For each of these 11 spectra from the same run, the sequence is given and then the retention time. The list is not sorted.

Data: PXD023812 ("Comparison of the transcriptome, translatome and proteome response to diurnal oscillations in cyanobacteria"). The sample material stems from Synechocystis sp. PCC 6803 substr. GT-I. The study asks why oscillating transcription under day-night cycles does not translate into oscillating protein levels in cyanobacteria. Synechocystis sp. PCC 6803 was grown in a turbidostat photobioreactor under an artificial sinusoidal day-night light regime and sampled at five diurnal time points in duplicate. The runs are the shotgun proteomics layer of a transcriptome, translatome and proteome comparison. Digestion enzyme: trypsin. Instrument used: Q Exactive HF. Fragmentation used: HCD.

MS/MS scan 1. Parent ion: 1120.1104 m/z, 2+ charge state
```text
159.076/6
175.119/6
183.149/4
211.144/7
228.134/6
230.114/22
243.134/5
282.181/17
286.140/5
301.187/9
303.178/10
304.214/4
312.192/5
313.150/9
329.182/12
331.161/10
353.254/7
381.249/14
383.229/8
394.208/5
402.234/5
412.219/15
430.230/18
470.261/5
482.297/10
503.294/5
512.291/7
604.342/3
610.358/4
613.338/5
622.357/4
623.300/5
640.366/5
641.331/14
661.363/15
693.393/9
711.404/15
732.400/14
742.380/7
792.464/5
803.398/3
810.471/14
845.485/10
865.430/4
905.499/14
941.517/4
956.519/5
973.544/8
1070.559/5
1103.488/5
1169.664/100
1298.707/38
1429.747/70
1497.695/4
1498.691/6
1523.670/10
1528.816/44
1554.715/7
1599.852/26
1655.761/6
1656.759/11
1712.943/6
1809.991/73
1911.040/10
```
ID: TGAVTPLAVMEPVQLAGTTVQR, almost certain
What each peak is:
- y_11, 1169.664
- y_17, 1809.991
- y_13, 1429.747
- y_14, 1528.816
- y_12, 1298.707
- y_15, 1599.852
- b_3, 230.114
- b_5, 430.230
- internal PLA, 282.181
- y_6, 661.363
- b_5-H2O, 412.219
- b_8, 711.404
- internal PLAV, 381.249
- y_7, 732.400
- y_17²⁺, 905.499
- b_9, 810.471
- internal PLAVME, 641.331
- b_4, 329.182
- y_18, 1911.040
- internal AGTT, 331.161
- y_2, 303.178
- y_8, 845.485
- b_8-H2O, 693.393
- a_4, 301.187
- internal TPLA, 383.229
- y_9, 973.544
- internal PLAVM, 512.291
- internal PL, 211.144
- y_16, 1712.943
- y_1, 175.119
- b_2, 159.076
- internal VQ, 228.134
- b_11, 1070.559
- a_5, 402.234
- y_4, 503.294
- y_9-NH3, 956.519
- b_9-H2O, 792.464
- internal TPL, 312.192
- b_7, 640.366
- b_10, 941.517
- b_7-H2O, 622.357
- internal PL-CO, 183.149
- y_5, 604.342
RT (min): 57.7

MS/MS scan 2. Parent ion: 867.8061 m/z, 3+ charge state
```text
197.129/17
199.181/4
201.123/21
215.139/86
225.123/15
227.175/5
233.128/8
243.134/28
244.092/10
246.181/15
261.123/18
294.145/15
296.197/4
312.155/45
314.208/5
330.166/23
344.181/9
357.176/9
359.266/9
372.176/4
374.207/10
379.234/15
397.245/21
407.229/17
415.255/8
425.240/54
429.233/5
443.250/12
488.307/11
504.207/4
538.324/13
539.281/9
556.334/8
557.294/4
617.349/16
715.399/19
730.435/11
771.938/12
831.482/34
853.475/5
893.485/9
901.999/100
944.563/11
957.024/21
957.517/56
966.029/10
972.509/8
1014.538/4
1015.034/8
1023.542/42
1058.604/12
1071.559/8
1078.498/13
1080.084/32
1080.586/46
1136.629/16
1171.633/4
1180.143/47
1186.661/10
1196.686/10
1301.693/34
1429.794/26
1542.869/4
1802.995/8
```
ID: ELSLLDQPYIKDQNLTIEELVK, almost certain
What each peak is:
- y_15²⁺, 901.999
- a_2, 215.139
- y_16-NH3²⁺, 957.517
- b_4-H2O, 425.240
- y_20²⁺, 1180.143
- y_18²⁺ isotope, 1080.586
- b_3-H2O, 312.155
- y_17²⁺, 1023.542
- y_7, 831.482
- y_11, 1301.693
- y_18²⁺, 1080.084
- b_2, 243.134
- y_12, 1429.794
- b_3, 330.166
- y_16-H2O²⁺, 957.024
- internal LS, 201.123
- y_12²⁺, 715.399
- internal PY, 261.123
- y_19²⁺, 1136.629
- y_5, 617.349
- y_2, 246.181
- b_2-H2O, 225.123
- b_5-H2O, 538.324
- b_4, 443.250
- y_13²⁺, 771.938
- y_9, 1058.604
- y_4, 488.307
- y_6, 730.435
- y_8, 944.563
- internal DQ, 244.092
- internal PYI, 374.207
- y_16²⁺, 966.029
- y_10, 1186.661
- y_3, 359.266
- internal TIE, 344.181
- y_15-NH3²⁺, 893.485
- internal LDQ, 357.176
- y_17-NH3²⁺, 1015.034
- y_15, 1802.995
- a_4, 415.255
- internal PY-CO, 233.128
- b_5, 556.334
- internal LSL, 314.208
- internal LL, 227.175
- internal SLLD, 429.233
- y_14²⁺, 853.475
- internal LSL-H2O, 296.197
- internal DQPY, 504.207
- internal IEE, 372.176
- y_20-NH3²⁺, 1171.633
- y_17-H2O²⁺, 1014.538
- y_13, 1542.869
- internal LL-CO, 199.181
RT (min): 60.1

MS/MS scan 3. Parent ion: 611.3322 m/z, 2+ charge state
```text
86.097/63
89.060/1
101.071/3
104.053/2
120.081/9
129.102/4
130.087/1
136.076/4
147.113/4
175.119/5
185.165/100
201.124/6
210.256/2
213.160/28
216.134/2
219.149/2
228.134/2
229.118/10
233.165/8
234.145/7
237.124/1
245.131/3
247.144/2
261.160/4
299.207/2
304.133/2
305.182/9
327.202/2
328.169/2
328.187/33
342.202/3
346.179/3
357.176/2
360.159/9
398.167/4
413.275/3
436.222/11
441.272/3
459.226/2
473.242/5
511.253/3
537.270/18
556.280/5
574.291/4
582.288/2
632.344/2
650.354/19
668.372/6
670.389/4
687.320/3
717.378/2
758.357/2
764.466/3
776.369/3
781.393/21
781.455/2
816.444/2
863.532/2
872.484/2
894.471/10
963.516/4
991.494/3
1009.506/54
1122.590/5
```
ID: VIDLMLTMASK, almost certain
What each peak is:
- a_2, 185.165
- Imm-L/I, 86.097
- y_9, 1009.506
- b_3, 328.187
- b_2, 213.160
- y_7, 781.393
- y_6, 650.354
- y_5, 537.270
- y_4, 436.222
- y_8, 894.471
- internal ID, 229.118
- y_3, 305.182
- internal DLM, 360.159
- y_2, 234.145
- internal ID-CO, 201.124
- y_10, 1122.590
- internal IDLM, 473.242
- y_1, 147.113
- y_1-H2O, 129.102
- b_4, 441.272
- a_4, 413.275
- internal IDL, 342.202
- y_9-H2O, 991.494
- internal MLT, 346.179
- internal LM, 245.131
- Imm-M, 104.053
- internal MLT-H2O, 328.169
- internal TMA, 304.133
- y_6-H2O, 632.344
- y_2-H2O, 216.134
- y_1-NH3, 130.087
RT (min): 53.3

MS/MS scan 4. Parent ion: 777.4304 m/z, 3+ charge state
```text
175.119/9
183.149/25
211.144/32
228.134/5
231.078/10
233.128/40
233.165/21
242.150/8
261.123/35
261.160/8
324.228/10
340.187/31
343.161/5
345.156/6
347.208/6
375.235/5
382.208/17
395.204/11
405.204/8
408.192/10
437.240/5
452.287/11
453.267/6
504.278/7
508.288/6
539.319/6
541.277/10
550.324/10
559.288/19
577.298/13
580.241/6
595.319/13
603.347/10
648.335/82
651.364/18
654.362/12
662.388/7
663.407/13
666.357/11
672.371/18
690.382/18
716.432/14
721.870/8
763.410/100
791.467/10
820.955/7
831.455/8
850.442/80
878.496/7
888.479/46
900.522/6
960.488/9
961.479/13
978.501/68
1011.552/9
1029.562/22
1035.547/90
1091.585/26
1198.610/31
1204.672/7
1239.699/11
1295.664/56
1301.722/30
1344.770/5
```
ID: IGGFTTLPLEPLLQSPASLGYR, almost certain
What each peak is:
- y_7, 763.410
- y_8, 850.442
- y_9, 978.501
- internal LP, 211.144
- internal PLE, 340.187
- y_12, 1301.722
- y_10, 1091.585
- internal LP-CO, 183.149
- b_10, 1029.562
- b_6-H2O, 559.288
- b_7, 690.382
- y_12²⁺, 651.364
- b_7-H2O, 672.371
- y_7²⁺, 382.208
- b_6, 577.298
- y_5, 595.319
- y_9-NH3, 961.479
- internal PLEPLL, 663.407
- internal PLLQ, 452.287
- b_12, 1239.699
- y_3, 395.204
- y_6, 666.357
- internal LPL, 324.228
- internal PLEPL, 550.324
- y_9-H2O, 960.488
- y_1, 175.119
- b_10-H2O, 1011.552
- internal LQ, 242.150
- y_15²⁺, 820.955
- a_7, 662.388
- y_11, 1204.672
- y_4, 508.288
- b_9, 900.522
- internal PLLQS, 539.319
- internal LPLE, 453.267
- internal PLEP, 437.240
- b_3, 228.134
- internal SPAS, 343.161
Probable co-eluting peptide: LFPYFGDLVESLR/2 at m/z 778.41, with b_2 261.160, y_3 375.235, y_4 504.278, y_5 603.347, y_6 716.432, y_7 831.455, y_8 888.479, y_9 1035.547, y_10 1198.610, y_11 1295.664
RT (min): 68.9

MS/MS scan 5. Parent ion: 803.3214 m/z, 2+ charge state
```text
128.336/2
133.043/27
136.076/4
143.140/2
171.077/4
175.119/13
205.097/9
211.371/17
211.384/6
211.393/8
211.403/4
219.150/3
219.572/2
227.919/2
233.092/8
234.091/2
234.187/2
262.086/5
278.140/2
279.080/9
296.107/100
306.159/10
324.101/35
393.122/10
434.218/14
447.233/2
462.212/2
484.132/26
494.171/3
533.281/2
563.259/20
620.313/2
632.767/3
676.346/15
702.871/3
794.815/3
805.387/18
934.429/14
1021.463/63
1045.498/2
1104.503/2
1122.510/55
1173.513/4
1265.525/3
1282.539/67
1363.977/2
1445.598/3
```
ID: C[Carbamidomethyl]YC[Carbamidomethyl]TSEELEQMR, almost certain
What each peak is:
- a_2, 296.107
- y_10, 1282.539
- y_8, 1021.463
- y_9, 1122.510
- b_2, 324.101
- a_1, 133.043
- b_3, 484.132
- y_4, 563.259
- y_6, 805.387
- y_5, 676.346
- y_7, 934.429
- y_3, 434.218
- y_1, 175.119
- y_2, 306.159
- internal C[Carbamidomethyl]T, 262.086
- Imm-Y, 136.076
- precursor-NH3²⁺, 794.815
- y_10-NH3, 1265.525
- y_10-H2O²⁺, 632.767
- y_11, 1445.598
- y_9-H2O, 1104.503
- internal C[Carbamidomethyl]T-CO, 234.091
RT (min): 33.3

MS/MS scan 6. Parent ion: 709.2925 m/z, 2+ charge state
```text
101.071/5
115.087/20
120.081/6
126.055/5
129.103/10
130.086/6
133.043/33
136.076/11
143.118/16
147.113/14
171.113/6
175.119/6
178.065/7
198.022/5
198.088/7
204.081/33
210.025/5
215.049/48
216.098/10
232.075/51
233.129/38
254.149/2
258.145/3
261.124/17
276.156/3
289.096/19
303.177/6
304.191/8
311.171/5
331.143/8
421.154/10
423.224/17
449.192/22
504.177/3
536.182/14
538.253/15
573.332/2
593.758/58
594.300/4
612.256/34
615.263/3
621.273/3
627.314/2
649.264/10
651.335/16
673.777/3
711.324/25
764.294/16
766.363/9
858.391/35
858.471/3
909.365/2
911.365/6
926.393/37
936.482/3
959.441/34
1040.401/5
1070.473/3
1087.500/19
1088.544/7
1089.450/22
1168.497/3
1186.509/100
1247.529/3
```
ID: AC[Carbamidomethyl]PYC[Carbamidomethyl]DIDFEK, almost certain
What each peak is:
- y_9, 1186.509
- y_9²⁺, 593.758
- b_2, 232.075
- internal PY-CO, 233.129
- y_7, 926.393
- a_2, 204.081
- Imm-C(cam), 133.043
- y_8, 1089.450
- y_3, 423.224
- internal PY, 261.124
- internal PYC[Carbamidomethyl]DID, 764.294
- y_5, 651.335
- y_4, 538.253
- internal PYC[Carbamidomethyl]D, 536.182
- y_1, 147.113
- Imm-Y, 136.076
- internal C[Carbamidomethyl]PY, 421.154
- internal PYC[Carbamidomethyl]DI, 649.264
- y_1-H2O, 129.103
- y_6, 766.363
- y_1-NH3, 130.086
- Imm-F, 120.081
- y_2-H2O, 258.145
- y_9-H2O, 1168.497
- y_2, 276.156
- y_10²⁺, 673.777
- internal C[Carbamidomethyl]DID, 504.177
- y_7-NH3, 909.365
RT (min): 38.2

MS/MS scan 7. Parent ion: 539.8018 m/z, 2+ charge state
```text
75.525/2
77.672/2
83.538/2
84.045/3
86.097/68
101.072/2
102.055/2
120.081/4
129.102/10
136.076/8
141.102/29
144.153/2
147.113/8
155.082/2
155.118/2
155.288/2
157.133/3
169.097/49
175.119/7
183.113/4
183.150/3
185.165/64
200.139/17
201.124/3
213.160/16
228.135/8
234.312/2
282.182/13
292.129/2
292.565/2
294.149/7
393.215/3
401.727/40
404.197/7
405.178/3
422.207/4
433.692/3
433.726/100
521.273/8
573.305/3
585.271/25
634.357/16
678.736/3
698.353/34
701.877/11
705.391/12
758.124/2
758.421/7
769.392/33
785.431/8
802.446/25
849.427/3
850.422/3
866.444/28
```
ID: LVPAIYQM[Oxidation]K, almost certain
What each peak is:
- y_7²⁺, 433.726
- Imm-L/I, 86.097
- a_2, 185.165
- internal PA, 169.097
- y_7-CH4SO²⁺, 401.727
- y_5, 698.353
- y_6, 769.392
- internal PA-CO, 141.102
- y_7, 866.444
- y_7-CH4SO, 802.446
- y_4, 585.271
- y_5-CH4SO, 634.357
- b_2, 213.160
- internal PAI, 282.182
- y_6-CH4SO, 705.391
- y_1-H2O, 129.102
- y_1, 147.113
- y_4-CH4SO, 521.273
- Imm-Y, 136.076
- y_2, 294.149
- y_3-H2O, 404.197
- y_3, 422.207
- y_3-NH3, 405.178
- Imm-Q-NH3, 84.045
- internal PAIYQ, 573.305
- internal YQ, 292.129
- Imm-Q, 101.072
RT (min): 35.0

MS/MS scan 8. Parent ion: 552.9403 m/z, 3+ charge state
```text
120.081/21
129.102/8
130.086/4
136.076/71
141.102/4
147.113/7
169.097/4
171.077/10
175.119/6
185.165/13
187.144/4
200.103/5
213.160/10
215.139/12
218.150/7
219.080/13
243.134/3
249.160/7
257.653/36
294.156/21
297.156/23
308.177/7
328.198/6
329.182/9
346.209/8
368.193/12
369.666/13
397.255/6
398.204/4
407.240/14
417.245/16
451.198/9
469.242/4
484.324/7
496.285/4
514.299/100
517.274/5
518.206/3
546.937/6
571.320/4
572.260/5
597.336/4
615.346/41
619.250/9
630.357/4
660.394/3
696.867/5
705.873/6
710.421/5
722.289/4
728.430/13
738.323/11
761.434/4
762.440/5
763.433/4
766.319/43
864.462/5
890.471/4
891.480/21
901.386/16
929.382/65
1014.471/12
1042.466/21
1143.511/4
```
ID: DMDRTFYLTPAQAK, almost certain
What each peak is:
- y_5, 514.299
- Imm-Y, 136.076
- b_7, 929.382
- b_6, 766.319
- y_6, 615.346
- y_5²⁺, 257.653
- internal PAQ, 297.156
- Imm-F, 120.081
- b_8, 1042.466
- a_7, 901.386
- y_4, 417.245
- a_2, 219.080
- y_7, 728.430
- a_8, 1014.471
- internal PAQA, 368.193
- internal LT, 215.139
- a_6, 738.323
- y_3-NH3, 329.182
- b_5, 619.250
- y_1-H2O, 129.102
- y_3, 346.209
- y_2, 218.150
- y_1, 147.113
- y_6²⁺, 308.177
- y_12²⁺, 705.873
- precursor-H2O³⁺, 546.937
- y_3-H2O, 328.198
- y_12-H2O²⁺, 696.867
- b_9²⁺, 572.260
- internal AQ, 200.103
- y_7-H2O, 710.421
- internal LT-CO, 187.144
- y_1-NH3, 130.086
- internal TPAQ, 398.204
- internal PA, 169.097
- b_9, 1143.511
- y_6-H2O, 597.336
- internal PA-CO, 141.102
- b_4, 518.206
RT (min): 39.4

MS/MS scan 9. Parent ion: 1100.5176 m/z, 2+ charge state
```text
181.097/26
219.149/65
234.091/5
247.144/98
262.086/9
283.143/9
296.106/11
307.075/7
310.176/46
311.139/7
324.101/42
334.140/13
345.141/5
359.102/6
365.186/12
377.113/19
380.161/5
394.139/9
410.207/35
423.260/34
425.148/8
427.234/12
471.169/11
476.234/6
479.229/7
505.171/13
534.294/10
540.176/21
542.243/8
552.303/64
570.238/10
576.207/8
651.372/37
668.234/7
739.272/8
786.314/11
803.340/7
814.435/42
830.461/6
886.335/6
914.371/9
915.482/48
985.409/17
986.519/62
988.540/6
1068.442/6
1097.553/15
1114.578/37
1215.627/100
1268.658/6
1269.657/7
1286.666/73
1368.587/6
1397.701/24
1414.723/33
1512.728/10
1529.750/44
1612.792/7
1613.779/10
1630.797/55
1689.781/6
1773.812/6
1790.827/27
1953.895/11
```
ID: VFYC[Carbamidomethyl]TDQATQATYVELYK, almost certain
What each peak is:
- y_10, 1215.627
- b_2, 247.144
- y_11, 1286.666
- a_2, 219.149
- y_4, 552.303
- y_8, 986.519
- y_14, 1630.797
- y_7, 915.482
- y_2, 310.176
- y_13, 1529.750
- y_6, 814.435
- internal YC[Carbamidomethyl], 324.101
- y_5, 651.372
- y_9, 1114.578
- b_3, 410.207
- y_3, 423.260
- y_12, 1414.723
- y_15, 1790.827
- y_12-NH3, 1397.701
- internal YC[Carbamidomethyl]TD, 540.176
- internal C[Carbamidomethyl]TD, 377.113
- b_8, 985.409
- y_9-NH3, 1097.553
- internal C[Carbamidomethyl]TDQ, 505.171
- b_6, 786.314
- internal FYC[Carbamidomethyl], 471.169
- internal YC[Carbamidomethyl]-CO, 296.106
- y_16, 1953.895
- y_14-NH3, 1613.779
- y_4-H2O, 534.294
- y_13-NH3, 1512.728
- b_4, 570.238
- internal C[Carbamidomethyl]T, 262.086
- internal FY-CO, 283.143
- b_7, 914.371
- a_4, 542.243
- internal YC[Carbamidomethyl]T, 425.148
- y_11-H2O isotope, 1269.657
- internal FY, 311.139
- y_14-H2O, 1612.792
- y_11-H2O, 1268.658
- b_9-H2O, 1068.442
- b_12-H2O, 1368.587
- internal C[Carbamidomethyl]TD-H2O, 359.102
- y_15-NH3, 1773.812
- internal TDQ, 345.141
- internal C[Carbamidomethyl]T-CO, 234.091
RT (min): 47.6

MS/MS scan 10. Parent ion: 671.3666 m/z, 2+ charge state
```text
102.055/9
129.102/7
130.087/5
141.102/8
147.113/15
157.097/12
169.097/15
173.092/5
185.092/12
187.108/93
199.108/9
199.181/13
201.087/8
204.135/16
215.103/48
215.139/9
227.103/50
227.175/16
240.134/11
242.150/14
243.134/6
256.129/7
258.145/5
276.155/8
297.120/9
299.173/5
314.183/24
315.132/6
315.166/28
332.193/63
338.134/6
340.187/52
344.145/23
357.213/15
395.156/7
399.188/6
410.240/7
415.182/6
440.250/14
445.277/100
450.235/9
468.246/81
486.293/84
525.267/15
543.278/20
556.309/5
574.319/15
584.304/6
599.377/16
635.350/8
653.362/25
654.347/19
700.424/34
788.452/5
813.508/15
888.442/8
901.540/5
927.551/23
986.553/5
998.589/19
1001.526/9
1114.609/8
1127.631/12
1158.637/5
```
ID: DVEANLTLPLEK, almost certain
What each peak is:
- a_2, 187.108
- y_4, 486.293
- internal PLE, 340.187
- b_2, 215.103
- y_6, 700.424
- b_3, 344.145
- y_8, 927.551
- y_9, 998.589
- y_5, 599.377
- y_7, 813.508
- y_1, 147.113
- y_10, 1127.631
- internal EAN-H2O, 297.120
- Imm-E, 102.055
- y_2, 276.155
- y_1-H2O, 129.102
- internal EAN, 315.132
- b_4, 415.182
- y_2-H2O, 258.145
- internal ANL, 299.173
- y_1-NH3, 130.087
RT (min): 50.7

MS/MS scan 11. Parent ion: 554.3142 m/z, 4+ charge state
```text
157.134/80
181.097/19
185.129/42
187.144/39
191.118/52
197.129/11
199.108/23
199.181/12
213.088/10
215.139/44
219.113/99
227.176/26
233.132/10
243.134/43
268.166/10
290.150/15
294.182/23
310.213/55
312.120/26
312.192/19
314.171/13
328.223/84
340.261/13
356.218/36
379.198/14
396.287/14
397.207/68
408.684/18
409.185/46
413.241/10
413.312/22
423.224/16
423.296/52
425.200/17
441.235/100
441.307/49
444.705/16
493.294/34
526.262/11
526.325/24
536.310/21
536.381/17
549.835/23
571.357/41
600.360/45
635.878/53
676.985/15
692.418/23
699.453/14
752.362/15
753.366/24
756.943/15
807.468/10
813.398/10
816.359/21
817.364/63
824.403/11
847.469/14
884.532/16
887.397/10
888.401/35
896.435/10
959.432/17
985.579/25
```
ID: ALESSLTELATITGQKPVVTR, almost certain
What each peak is:
- a_2, 157.134
- y_12²⁺, 635.878
- y_11²⁺, 600.360
- b_2, 185.129
- y_5, 571.357
- y_9²⁺, 493.294
- y_9, 985.579
- y_13²⁺, 692.418
- y_10²⁺, 549.835
- y_8, 884.532
- y_14²⁺, 756.943
- y_6, 699.453
- b_3, 314.171
- y_15²⁺, 807.468
- b_8-H2O, 813.398
RT (min): 50.0